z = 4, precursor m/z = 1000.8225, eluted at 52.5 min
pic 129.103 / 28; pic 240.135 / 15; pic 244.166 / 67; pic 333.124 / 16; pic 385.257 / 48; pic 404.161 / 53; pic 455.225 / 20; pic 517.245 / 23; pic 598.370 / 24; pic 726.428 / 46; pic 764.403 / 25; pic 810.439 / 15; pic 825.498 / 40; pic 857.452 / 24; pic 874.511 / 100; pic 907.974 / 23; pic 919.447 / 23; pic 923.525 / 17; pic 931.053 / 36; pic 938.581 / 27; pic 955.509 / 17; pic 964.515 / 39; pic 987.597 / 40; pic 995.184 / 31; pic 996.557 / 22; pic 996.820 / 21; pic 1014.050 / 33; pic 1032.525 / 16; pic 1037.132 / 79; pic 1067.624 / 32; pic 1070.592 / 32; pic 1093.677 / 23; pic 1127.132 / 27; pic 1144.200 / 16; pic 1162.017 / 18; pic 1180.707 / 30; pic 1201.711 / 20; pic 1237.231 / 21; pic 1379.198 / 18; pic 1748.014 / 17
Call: MSNAIEGLNKLKEVADTIVIIPNDKLLEIVQNVPLR
Confidence: 0.99
Calculated monoisotopic mass: 3999.2442 Da; Mass error: +4.2 ppm; Intensity explained: 77%; Backbone bonds with an ion: 18 of 35; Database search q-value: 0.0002; Source protein: Cell division protein FtsZ (ftsZ, Q6LXB6)
Peak identities:
mz,ion
333.12,b3+
385.26,y3+
404.16,b4+
455.23,int PNDK
517.25,b5+
598.37,y5+
726.43,y6+
825.50,y7+
857.45,b16++
874.51,y15++
907.97,b17++
931.05,y16++
938.58,y8+
955.51,b18-H2O++
964.52,b18++
987.60,y17++
996.56,p-NH3++++
1014.05,b19++
1037.13,y18++
1067.62,y9+
1070.59,b20++
1093.68,y19++
1127.13,b21++
1144.20,y20++
1162.02,y31+++
1180.71,y10+
1201.71,y21++
1237.23,y22++
1748.01,y15+

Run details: Organisms in this study: Nitratidesulfovibrio vulgaris str. Hildenborough and Methanococcus maripaludis S2. The sample: treatment: monoculture; material: whole cells; medium: CCMA medium, anaerobic, 37 °C; time: stationary phase. Protease for the digest: trypsin. Data were collected with HCD fragmentation on Orbitrap Exploris 480.